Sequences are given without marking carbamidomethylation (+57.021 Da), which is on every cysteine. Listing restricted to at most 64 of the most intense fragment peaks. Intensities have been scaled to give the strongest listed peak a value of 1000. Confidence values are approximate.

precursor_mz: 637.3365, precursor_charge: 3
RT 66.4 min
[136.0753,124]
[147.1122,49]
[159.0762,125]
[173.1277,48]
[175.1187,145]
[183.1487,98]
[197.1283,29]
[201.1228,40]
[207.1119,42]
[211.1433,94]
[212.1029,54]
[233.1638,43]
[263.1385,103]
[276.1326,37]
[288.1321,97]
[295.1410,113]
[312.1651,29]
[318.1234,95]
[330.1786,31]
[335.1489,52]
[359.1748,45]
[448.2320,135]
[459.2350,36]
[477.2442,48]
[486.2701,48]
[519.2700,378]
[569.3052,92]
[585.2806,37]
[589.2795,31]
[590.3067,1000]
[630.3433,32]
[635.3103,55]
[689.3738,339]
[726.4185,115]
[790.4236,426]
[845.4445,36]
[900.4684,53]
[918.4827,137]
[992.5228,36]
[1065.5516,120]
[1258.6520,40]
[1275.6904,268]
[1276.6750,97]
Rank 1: ASFSK[+114.0429]PLFQTVAAICR
Conf.: very high, 99%
Other possibilities: none close
Chemical formula: C85H136N24O24S
Monoisotopic mass: 1908.9880 Da
Precursor error: -0.2 ppm
Matched intensity: 80%
Protein's organism: Mus musculus
Ions assigned:
ion	m/z
b2	159.0762
internal TV-CO	173.1277
y1	175.1187
internal PL-CO	183.1487
internal TV	201.1228
internal PL	211.1433
internal FQ	276.1326
b3-H2O	288.1321
internal SK[+114.0429]-H2O	312.1651
y2-NH3	318.1234
internal SK[+114.0429]	330.1786
y2	335.1489
y3	448.2320
internal FSK[+114.0429]-H2O	459.2350
internal FSK[+114.0429]	477.2442
internal PLFQ	486.2701
y4	519.2700
y5	590.3067
b5	635.3103
y6	689.3738
y7	790.4236
b7	845.4445
y8-H2O	900.4684
y8	918.4827
b8	992.5228
y9	1065.5516
y11-NH3	1258.6520
y11	1275.6904

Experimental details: Sample from Mus musculus. Conditions of this sample: material: macrophages; treatment: lipopolysaccharide; extract: K-ε-GG ubiquitin remnant peptide enrichment. Digestion protease: trypsin. Acquired on Q Exactive with HCD.